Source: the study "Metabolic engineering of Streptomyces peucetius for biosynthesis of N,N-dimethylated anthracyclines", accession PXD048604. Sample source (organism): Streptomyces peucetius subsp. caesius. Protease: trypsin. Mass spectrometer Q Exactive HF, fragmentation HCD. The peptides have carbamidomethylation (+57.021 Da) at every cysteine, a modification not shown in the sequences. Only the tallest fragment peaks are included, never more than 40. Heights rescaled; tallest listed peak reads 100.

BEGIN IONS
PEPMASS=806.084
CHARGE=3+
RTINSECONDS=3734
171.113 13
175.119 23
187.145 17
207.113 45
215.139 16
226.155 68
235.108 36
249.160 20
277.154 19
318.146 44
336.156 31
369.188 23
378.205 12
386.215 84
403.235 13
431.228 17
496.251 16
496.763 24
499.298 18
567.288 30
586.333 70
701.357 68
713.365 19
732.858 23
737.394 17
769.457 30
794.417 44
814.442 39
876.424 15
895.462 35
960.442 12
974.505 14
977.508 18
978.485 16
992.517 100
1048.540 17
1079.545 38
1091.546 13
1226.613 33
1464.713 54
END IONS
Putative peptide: AADGTLYNTALVFSPTGGLAASYR, 0.90
Chemical formula: C108H166N28O35; Calculated monoisotopic mass: 2415.2070 Da; Share of listed intensity explained: 35%; Backbone bonds with an ion: 10 of 23; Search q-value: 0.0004; Measured neutral mass: 2415.230 Da
Peak annotations: 992.517 [y10]; 794.417 [y8]; 1079.545 [y11]; 895.462 [y9]; 1226.613 [y12]; 567.288 [y5]; 496.763 [y10(2+)]; 175.119 [y1]; 737.394 [y7]; 431.228 [int(VFSP)]; 496.251 [y4]; 974.505 [y10-H2O]; 1091.546 [b11]; 378.205 [int(TLY)]; 960.442 [b10-H2O]